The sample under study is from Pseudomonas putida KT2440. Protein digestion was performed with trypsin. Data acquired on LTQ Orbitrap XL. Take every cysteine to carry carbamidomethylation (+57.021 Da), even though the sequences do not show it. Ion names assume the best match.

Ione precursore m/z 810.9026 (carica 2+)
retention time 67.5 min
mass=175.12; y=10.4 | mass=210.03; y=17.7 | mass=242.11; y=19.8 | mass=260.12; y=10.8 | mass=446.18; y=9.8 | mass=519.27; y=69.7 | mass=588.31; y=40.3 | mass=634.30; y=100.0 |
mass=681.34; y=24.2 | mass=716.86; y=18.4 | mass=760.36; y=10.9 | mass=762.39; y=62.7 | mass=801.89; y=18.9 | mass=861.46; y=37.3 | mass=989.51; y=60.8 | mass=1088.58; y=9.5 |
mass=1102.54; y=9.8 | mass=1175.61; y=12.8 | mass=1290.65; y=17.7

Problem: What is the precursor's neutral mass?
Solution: The calculation (m/z − 1.00728) × 2 returns 1619.791 Da.

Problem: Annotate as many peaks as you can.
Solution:
y6 634.30
y5 519.27
y7 762.39
y9 989.51
y11^2+ 588.31
y8 861.46
y13^2+ 681.34
b3-H2O 242.11
prec-H2O^2+ 801.89
y14^2+ 716.86
y12 1290.65
y11 1175.61
b3 260.12
y1 175.12
b5 446.18
b11 1102.54
y10 1088.58

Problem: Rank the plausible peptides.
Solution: TSAADSVQVKN(deam)GGMVR, secure, 99%

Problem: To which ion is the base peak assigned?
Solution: The ion y6 gives the peak at m/z 634.30; it corresponds to the last 6 residues (NGGMVR), charge 1+.